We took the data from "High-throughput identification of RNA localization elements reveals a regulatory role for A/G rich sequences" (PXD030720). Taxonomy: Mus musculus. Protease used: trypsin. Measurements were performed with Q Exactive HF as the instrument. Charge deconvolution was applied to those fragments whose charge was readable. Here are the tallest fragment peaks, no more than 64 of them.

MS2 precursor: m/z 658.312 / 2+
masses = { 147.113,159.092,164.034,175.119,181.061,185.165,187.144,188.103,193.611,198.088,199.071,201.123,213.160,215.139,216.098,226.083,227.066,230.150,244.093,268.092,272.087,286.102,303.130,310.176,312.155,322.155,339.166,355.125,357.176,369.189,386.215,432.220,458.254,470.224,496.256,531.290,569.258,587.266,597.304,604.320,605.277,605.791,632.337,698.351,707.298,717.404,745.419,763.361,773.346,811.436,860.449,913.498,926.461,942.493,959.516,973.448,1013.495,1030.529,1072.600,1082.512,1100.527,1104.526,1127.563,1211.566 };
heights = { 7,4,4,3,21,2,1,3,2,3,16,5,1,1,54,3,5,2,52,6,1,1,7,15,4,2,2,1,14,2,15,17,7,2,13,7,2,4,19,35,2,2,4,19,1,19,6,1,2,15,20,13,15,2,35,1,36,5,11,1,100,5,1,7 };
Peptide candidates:
* SQSSDLTTWYK 0.99
Modified residues: none
Formula: C58H86N14O21
Monoisotopic mass: 1314.6092 Da
Matched intensity: 49%
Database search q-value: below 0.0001
Taxon: Mus musculus
Precursor neutral mass: 1314.609 Da
Order taken from the database: S1-Q2
Marked peaks:
y9	1100.527
b2	216.098
y8	1013.495
y4	597.304
y5	698.351
b2-NH3	199.071
y7	926.461
y6	811.436
y2	310.176
y3	496.256
b3	303.130
y10-NH3	1211.566
y1	147.113
imm. W	159.092
b2-H2O	198.088
a2	188.103
y10-H2O++	605.791
internal LT	215.139
y9-H2O	1082.512
internal LT-CO	187.144
b3-NH3	286.102